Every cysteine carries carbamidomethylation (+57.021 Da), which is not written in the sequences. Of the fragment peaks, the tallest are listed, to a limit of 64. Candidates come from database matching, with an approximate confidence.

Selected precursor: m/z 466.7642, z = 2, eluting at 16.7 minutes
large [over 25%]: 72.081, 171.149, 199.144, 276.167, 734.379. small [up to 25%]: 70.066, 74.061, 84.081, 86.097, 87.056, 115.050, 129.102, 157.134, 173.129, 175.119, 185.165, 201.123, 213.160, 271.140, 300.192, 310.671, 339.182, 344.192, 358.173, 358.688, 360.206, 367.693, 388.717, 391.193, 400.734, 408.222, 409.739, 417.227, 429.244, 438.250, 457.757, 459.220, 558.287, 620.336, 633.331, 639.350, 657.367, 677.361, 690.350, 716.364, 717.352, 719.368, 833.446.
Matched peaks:
y1 +R	175.12
y2 +T	276.17
y3 +D	391.19
y4 +K[GG]	633.33
y5 +T	734.38
y5++	367.69
y6 +V	833.45
y6++	417.23
b2 +VV	199.14
b3 +T	300.19
y5-H2O	716.36
y5-NH3	717.35
y5-H2O++	358.69
y6-H2O++	408.22
b5-H2O	639.35
a2	171.15
parent-H2O++	457.76
int VT-CO	173.13
int VT	201.12
int TK[GG]	344.19
int K[GG]D	358.17
int TK[GG]D	459.22
int VTK[GG]D	558.29
immonium V	72.08
immonium T	74.06
Best hit: VVTK[GG]DTR
Conf.: 90%
Mods: a diglycine remnant of ubiquitin on K4
Monoisotopic mass: 931.5087 Da
Precursor error: +5.5 ppm
Matched intensity: 85%
Bond coverage: 6 of 6
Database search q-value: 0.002
Species: Mus musculus
Precursor neutral mass: 931.514 Da
Residues whose order the peaks leave open: none

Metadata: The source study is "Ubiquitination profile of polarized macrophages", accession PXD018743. The sample analysed here came from Mus musculus. Proteolysis was carried out with trypsin. Instrument: Q Exactive (fragmentation by HCD).